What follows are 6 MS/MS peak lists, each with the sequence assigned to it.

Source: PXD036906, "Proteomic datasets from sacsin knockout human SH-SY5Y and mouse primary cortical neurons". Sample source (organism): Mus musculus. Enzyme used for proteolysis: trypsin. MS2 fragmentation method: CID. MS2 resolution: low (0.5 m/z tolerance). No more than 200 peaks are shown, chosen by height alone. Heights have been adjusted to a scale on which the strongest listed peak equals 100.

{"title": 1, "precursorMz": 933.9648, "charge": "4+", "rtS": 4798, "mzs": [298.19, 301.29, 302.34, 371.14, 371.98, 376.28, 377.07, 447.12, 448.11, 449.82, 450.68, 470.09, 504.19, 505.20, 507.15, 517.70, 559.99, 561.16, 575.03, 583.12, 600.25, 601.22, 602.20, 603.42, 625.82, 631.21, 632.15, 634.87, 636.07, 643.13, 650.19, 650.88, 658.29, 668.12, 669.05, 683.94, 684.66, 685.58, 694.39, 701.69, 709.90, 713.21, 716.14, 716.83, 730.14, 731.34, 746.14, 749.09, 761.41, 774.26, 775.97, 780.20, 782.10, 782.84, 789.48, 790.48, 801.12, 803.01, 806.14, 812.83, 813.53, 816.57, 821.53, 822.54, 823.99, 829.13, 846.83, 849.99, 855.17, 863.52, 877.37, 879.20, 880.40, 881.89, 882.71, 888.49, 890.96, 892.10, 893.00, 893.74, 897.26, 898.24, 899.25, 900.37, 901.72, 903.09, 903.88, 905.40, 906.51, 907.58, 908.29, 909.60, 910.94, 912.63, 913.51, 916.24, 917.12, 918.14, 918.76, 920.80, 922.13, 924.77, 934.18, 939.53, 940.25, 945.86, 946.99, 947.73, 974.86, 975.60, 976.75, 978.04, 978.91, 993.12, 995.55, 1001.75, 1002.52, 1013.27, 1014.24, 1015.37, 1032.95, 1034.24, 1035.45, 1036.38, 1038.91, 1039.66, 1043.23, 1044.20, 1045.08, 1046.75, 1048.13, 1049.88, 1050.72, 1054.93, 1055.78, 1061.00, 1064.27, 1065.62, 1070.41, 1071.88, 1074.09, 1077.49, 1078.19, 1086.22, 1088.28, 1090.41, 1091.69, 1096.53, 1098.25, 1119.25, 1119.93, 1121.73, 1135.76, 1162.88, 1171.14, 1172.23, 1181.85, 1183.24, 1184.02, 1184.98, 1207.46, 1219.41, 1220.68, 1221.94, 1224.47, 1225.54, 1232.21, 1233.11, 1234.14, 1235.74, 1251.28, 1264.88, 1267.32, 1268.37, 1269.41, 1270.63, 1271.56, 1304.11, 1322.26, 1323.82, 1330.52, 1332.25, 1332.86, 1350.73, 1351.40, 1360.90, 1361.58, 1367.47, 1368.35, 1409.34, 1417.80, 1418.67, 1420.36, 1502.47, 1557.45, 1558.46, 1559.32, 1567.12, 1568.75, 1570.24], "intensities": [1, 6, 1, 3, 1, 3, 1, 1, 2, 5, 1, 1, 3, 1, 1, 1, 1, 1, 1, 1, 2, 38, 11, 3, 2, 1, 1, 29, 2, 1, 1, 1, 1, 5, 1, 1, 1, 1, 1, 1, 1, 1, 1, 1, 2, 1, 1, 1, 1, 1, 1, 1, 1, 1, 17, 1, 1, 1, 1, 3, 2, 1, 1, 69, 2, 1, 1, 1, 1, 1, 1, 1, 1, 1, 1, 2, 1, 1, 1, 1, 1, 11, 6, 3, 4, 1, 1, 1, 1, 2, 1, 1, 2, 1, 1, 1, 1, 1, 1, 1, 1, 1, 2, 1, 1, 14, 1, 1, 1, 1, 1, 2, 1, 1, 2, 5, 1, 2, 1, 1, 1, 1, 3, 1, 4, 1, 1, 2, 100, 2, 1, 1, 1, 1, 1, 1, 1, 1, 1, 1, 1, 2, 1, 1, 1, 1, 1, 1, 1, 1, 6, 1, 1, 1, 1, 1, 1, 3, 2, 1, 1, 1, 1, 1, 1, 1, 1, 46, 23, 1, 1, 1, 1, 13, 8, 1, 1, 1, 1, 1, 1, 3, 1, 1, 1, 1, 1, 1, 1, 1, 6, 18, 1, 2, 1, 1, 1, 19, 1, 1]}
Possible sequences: {"(tmt)-FHEYLDGDK(tmt)QEGAC(cam)QEVPTGDPAEPGAK(tmt)": "99%"}
Share of listed intensity explained: 70%; Precursor neutral mass: 3731.830 Da
Labelled peaks:
376.28	y1
504.19	y3
601.22	y4
301.29	y4(2+)
730.14	y5
898.24	y7
449.82	y7(2+)
1268.37	y11
634.87	y11(2+)
812.83	y14(2+)
1183.24	b16(2+)
789.48	b16(3+)
1233.11	b17(2+)
822.54	b17(3+)
1332.25	b19(2+)
1418.67	b21(2+)
945.86	b21(3+)
1001.75	b23(3+)
1567.12	b24(2+)
1045.08	b24(3+)
505.20	y3 isotope
602.20	y4 isotope
899.25	y7 isotope
1269.41	y11 isotope

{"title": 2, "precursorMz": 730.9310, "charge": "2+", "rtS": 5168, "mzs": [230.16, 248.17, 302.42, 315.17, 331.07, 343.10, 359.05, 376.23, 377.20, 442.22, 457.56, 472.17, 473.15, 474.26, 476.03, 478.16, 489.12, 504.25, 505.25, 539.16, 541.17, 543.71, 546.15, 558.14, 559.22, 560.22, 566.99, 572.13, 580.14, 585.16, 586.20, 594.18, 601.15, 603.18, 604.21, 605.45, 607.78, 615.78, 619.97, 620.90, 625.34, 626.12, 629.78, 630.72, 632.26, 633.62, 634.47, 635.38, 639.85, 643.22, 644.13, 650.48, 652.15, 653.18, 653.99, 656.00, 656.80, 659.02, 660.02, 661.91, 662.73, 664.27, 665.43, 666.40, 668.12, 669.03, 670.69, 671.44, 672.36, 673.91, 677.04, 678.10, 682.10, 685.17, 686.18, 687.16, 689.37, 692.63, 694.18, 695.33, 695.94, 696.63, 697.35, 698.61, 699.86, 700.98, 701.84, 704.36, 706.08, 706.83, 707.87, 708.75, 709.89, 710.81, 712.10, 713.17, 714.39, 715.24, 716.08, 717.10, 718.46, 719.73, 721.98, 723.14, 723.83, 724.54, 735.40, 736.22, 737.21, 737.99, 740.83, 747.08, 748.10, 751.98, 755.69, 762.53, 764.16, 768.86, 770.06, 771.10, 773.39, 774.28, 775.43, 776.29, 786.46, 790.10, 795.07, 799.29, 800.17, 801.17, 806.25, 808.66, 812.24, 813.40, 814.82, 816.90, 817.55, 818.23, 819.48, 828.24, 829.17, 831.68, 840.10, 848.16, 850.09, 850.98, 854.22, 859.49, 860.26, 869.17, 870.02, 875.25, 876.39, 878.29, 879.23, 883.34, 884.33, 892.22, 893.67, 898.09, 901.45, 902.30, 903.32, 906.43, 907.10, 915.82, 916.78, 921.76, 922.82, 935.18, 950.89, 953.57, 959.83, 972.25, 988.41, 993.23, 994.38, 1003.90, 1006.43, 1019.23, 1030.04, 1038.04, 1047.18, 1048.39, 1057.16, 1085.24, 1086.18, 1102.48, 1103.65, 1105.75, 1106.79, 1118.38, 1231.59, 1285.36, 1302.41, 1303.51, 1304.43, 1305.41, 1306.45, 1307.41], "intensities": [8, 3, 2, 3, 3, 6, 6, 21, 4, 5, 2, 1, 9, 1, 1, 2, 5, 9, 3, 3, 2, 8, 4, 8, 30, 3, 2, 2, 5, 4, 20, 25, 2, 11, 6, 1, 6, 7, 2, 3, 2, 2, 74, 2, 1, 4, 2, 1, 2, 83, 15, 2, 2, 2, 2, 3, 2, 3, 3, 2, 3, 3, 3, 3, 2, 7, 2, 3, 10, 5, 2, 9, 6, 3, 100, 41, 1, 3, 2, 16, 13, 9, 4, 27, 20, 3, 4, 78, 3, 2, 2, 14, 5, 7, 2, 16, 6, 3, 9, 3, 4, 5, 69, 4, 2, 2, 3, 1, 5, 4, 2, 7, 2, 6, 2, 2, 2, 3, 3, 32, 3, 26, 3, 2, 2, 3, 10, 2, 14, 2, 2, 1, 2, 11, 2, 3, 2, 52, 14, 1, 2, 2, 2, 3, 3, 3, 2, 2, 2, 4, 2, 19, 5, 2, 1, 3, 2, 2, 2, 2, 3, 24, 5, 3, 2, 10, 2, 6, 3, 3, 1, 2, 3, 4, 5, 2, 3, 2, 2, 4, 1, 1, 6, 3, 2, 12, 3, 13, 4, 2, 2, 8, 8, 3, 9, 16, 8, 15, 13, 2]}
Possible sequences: {"(tmt)-ENLTMPGLK(tmt)": "99%"}
Share of listed intensity explained: 25%; Precursor neutral mass: 1459.847 Da
Labelled peaks:
376.23	y1
489.12	y2
546.15	y3
643.22	y4
774.28	y5
875.25	y6
988.41	y7
1102.48	y8
473.15	b2
586.20	b3
818.23	b5
972.25	b7
800.17	b5-H2O
331.07	a1
558.14	a3
721.98	prec-H2O(2+)
377.20	y1 isotope
474.26	b2 isotope
644.13	y4 isotope
775.43	y5 isotope
876.39	y6 isotope
1103.65	y8 isotope

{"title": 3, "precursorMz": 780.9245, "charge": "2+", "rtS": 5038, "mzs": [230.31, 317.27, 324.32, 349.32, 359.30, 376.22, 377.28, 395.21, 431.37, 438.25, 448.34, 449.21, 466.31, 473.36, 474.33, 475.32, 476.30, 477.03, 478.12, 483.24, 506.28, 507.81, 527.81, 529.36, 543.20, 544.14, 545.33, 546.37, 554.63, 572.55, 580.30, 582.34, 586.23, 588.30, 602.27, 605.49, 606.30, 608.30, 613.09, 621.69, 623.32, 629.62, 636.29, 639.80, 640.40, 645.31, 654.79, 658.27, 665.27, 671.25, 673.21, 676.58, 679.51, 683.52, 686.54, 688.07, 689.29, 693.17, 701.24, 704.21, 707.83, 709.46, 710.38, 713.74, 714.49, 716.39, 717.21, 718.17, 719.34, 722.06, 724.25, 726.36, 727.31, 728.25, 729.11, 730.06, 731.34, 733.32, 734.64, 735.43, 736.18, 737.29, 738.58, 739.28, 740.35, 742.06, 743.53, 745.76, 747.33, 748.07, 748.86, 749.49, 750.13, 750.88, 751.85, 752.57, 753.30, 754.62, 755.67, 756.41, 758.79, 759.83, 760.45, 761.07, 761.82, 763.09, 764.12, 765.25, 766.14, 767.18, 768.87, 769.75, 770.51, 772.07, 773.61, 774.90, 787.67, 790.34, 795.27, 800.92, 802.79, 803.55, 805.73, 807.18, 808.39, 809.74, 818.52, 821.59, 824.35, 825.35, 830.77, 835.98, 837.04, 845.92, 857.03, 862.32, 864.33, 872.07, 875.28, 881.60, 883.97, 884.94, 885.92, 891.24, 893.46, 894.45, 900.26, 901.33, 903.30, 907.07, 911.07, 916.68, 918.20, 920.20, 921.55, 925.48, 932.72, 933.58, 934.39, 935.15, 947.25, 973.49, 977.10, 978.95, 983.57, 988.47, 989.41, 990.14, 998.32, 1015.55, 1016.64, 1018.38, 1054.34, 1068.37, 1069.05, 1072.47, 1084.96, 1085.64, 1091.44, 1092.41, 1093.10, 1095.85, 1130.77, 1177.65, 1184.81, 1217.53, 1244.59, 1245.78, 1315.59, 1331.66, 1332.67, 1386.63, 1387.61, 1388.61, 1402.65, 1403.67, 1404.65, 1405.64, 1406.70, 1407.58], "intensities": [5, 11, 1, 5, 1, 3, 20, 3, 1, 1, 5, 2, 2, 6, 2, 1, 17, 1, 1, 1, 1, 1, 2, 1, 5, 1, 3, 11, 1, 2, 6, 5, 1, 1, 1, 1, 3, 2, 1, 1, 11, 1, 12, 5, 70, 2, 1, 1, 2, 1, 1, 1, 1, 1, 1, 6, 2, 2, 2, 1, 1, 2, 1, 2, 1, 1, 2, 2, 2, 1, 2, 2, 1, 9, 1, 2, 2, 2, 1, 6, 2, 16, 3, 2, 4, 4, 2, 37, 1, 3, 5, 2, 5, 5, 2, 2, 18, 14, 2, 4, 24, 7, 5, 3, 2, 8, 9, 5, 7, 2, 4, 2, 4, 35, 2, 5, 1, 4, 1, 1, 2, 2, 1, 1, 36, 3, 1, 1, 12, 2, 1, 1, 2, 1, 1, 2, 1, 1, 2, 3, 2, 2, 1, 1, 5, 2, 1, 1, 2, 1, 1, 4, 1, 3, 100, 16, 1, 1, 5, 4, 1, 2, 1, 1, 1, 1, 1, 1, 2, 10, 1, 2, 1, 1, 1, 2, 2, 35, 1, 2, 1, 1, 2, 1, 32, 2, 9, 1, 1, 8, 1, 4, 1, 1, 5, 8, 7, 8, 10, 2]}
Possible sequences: {"(tmt)-FVC(cam)TALPPEAAR": "99%"}
Share of listed intensity explained: 50%; Precursor neutral mass: 1559.834 Da
Labelled peaks:
317.27	y3
543.20	y5
640.40	y6
753.30	y7
824.35	y8
925.48	y9
1085.64	y10
1184.81	y11
377.28	b1
476.30	b2
636.29	b3
737.29	b4
808.39	b5
921.55	b6
1244.59	b9
1386.63	b11
623.32	y6-NH3
735.43	y7-H2O
719.34	b4-H2O
790.34	b5-H2O
349.32	a1
448.34	a2
608.30	a3
709.46	a4
772.07	prec-H2O(2+)
544.14	y5 isotope
825.35	y8 isotope
1245.78	b9 isotope
1387.61	b11 isotope

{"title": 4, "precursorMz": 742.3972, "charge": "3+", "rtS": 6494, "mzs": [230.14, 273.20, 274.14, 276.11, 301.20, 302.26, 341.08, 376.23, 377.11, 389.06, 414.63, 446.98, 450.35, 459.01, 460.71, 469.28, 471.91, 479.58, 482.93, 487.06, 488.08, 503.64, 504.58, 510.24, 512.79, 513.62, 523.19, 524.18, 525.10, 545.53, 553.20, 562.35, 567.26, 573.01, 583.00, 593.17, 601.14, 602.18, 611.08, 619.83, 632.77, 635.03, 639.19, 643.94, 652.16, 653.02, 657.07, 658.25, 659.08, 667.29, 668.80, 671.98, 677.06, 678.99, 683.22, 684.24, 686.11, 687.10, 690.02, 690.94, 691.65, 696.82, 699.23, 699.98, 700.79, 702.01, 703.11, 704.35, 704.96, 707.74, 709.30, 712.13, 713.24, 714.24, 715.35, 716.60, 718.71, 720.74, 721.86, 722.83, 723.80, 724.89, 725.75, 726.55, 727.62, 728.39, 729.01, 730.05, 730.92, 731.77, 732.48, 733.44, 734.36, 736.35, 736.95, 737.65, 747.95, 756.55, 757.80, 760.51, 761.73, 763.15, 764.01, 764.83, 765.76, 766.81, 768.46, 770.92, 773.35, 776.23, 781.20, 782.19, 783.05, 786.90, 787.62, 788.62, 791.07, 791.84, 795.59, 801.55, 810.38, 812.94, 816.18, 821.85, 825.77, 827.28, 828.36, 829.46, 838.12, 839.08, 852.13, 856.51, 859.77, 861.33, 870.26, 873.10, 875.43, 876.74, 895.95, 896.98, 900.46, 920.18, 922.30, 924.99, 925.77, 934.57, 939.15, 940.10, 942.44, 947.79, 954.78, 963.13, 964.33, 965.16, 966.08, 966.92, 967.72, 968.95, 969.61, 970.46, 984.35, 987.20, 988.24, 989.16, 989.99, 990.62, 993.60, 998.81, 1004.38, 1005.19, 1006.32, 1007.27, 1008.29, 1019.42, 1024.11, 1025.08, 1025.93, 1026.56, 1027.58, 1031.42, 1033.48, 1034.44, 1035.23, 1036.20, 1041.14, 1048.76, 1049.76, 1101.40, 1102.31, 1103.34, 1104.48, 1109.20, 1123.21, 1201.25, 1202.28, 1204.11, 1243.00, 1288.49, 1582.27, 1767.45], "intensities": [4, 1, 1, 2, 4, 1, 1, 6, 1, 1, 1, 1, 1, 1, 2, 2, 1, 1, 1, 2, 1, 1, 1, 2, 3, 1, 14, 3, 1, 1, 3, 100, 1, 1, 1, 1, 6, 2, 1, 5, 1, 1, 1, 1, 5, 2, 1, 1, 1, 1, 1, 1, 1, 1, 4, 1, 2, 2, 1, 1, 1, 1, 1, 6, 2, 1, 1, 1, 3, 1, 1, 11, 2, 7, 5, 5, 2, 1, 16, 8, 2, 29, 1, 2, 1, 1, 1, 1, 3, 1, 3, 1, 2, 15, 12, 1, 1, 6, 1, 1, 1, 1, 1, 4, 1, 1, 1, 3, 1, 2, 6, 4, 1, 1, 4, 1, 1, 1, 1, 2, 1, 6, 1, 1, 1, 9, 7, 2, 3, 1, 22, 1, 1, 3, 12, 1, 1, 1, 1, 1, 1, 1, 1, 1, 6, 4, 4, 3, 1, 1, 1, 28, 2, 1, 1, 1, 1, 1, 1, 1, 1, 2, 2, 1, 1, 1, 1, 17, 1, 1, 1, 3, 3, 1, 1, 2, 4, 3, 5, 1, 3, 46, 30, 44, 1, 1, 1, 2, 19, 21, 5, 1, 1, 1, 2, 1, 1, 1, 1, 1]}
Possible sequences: {"(tmt)-AWNLIC(cam)DVSREEFK(tmt)": "99%"}
Share of listed intensity explained: 37%; Precursor neutral mass: 2224.170 Da
Labelled peaks:
376.23	y1
523.19	y2
652.16	y3
781.20	y4
512.79	y6(2+)
562.35	y7(2+)
619.83	y8(2+)
812.94	y11(2+)
870.26	y12(2+)
963.13	y13(2+)
487.06	b2
601.14	b3
714.24	b4
827.28	b5
1102.31	b7
852.13	b12(2+)
1007.27	y6-NH3
553.20	y7-H2O(2+)
736.35	prec-H2O(3+)
377.11	y1 isotope
488.08	b2 isotope
524.18	y2 isotope
602.18	b3 isotope
653.02	y3 isotope
782.19	y4 isotope

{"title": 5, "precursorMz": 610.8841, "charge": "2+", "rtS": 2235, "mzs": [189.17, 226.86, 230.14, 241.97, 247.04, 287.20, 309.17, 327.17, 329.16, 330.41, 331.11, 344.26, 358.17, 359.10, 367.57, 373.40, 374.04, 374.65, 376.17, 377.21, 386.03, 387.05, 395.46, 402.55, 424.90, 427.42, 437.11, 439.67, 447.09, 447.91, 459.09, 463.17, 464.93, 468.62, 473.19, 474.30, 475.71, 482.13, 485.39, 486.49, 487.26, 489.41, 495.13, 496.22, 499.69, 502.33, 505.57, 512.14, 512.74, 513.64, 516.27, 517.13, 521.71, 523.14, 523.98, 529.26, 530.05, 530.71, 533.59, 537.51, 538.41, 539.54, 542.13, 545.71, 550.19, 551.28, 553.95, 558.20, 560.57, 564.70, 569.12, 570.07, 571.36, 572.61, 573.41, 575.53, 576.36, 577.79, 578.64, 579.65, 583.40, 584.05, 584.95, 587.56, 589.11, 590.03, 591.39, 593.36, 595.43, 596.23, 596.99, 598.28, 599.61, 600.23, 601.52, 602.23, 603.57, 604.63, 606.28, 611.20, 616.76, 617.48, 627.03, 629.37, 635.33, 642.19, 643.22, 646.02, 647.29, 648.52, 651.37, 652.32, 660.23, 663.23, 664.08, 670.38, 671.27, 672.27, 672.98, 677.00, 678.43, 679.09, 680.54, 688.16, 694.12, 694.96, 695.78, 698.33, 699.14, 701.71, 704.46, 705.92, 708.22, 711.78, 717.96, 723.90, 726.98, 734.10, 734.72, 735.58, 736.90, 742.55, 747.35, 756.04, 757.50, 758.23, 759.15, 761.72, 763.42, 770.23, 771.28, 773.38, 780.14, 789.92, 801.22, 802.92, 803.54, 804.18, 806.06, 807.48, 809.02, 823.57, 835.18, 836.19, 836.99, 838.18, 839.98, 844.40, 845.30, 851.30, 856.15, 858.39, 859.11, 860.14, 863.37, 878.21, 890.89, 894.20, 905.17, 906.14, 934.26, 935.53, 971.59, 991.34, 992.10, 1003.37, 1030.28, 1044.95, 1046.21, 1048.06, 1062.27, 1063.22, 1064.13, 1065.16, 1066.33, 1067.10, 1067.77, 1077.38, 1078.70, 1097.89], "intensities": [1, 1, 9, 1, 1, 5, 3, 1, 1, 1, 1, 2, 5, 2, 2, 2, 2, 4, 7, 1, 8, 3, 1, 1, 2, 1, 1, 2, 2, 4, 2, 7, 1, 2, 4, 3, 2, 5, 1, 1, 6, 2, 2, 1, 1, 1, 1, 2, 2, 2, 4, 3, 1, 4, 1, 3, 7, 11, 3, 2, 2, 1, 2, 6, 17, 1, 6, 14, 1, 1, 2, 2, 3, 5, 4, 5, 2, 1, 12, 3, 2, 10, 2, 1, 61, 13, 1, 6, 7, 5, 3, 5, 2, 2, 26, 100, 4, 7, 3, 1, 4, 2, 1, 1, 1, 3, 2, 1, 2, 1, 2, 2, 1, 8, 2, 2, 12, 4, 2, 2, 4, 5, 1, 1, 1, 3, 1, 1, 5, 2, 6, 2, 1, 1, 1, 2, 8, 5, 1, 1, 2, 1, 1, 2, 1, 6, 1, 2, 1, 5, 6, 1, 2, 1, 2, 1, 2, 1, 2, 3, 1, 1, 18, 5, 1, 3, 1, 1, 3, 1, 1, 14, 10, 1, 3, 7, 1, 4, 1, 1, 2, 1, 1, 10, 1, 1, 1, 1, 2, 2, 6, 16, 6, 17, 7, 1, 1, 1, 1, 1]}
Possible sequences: {"(tmt)-GVTALSSK(tmt)": "99%"}
Share of listed intensity explained: 28%; Precursor neutral mass: 1219.754 Da
Labelled peaks:
376.17	y1
463.17	y2
550.19	y3
663.23	y4
835.18	y6
287.20	b1
386.03	b2
487.26	b3
558.20	b4
671.27	b5
758.23	b6
845.30	b7
602.23	prec-H2O(2+)
377.21	y1 isotope
387.05	b2 isotope
551.28	y3 isotope
664.08	y4 isotope
672.27	b5 isotope
759.15	b6 isotope
836.19	y6 isotope

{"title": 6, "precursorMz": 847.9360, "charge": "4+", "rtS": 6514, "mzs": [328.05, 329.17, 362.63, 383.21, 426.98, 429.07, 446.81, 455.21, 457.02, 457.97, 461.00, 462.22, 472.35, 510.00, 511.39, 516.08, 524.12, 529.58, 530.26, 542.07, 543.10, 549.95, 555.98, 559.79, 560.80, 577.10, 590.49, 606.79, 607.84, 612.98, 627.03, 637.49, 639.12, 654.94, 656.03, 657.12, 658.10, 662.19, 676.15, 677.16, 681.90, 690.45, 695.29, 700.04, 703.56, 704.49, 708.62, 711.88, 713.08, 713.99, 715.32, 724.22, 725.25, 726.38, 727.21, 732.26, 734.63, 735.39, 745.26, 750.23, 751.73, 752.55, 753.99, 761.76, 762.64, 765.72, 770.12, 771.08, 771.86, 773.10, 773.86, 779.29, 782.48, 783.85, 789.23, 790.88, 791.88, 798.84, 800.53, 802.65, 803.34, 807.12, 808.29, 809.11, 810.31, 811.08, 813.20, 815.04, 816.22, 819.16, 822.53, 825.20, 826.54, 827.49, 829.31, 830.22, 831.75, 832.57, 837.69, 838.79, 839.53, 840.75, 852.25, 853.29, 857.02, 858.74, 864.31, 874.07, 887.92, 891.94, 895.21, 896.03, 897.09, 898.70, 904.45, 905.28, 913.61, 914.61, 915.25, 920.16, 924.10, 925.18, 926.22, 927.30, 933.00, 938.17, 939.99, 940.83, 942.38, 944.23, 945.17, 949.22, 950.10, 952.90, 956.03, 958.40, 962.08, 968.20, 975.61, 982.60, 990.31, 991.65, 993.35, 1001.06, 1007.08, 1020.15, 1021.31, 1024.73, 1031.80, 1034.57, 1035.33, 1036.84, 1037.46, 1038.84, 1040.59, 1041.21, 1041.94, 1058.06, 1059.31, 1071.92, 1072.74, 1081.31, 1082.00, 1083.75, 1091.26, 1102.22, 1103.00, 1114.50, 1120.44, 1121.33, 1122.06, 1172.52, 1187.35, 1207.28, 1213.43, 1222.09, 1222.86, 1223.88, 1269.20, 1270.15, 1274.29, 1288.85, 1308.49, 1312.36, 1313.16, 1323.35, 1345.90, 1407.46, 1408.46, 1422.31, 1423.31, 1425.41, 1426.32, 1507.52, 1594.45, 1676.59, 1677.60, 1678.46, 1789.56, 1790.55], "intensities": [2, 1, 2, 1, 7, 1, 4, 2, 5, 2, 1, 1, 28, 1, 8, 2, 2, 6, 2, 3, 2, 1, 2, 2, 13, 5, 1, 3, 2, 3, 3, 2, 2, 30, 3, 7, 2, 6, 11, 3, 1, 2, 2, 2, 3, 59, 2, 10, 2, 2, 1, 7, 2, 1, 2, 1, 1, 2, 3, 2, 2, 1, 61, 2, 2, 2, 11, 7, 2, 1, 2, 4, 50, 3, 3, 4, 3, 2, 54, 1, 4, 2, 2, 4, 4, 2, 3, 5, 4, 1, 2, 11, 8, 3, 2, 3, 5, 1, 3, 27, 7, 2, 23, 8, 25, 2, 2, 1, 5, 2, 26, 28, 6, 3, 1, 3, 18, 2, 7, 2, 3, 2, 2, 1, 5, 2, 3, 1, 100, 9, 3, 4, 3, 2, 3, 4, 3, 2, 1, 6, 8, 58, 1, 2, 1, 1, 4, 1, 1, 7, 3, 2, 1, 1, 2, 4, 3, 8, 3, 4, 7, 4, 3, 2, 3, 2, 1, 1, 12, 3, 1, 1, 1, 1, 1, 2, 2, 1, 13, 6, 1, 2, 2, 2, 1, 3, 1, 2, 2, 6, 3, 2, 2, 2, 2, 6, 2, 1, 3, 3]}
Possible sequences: {"(tmt)-VTFFQPDDEVVGILPLDSEDPGLC(cam)EVIR": "99%"}
Share of listed intensity explained: 54%; Precursor neutral mass: 3387.715 Da
Labelled peaks:
676.15	y5
789.23	y6
472.35	y8(2+)
800.53	y14(2+)
857.02	y15(2+)
913.61	y16(2+)
942.38	y17(2+)
1269.20	y23(2+)
577.10	b3
724.22	b4
852.25	b5
949.22	b6
1308.49	b9
654.94	b9(2+)
1407.46	b10
704.49	b10(2+)
753.99	b11(2+)
782.48	b12(2+)
1676.59	b13
838.79	b13(2+)
895.21	b14(2+)
944.23	b15(2+)
991.65	y18(2+) or b16-H2O(2+)
677.16	y5 isotope
725.25	b4 isotope
853.29	b5 isotope
1408.46	b10 isotope
1677.60	b13 isotope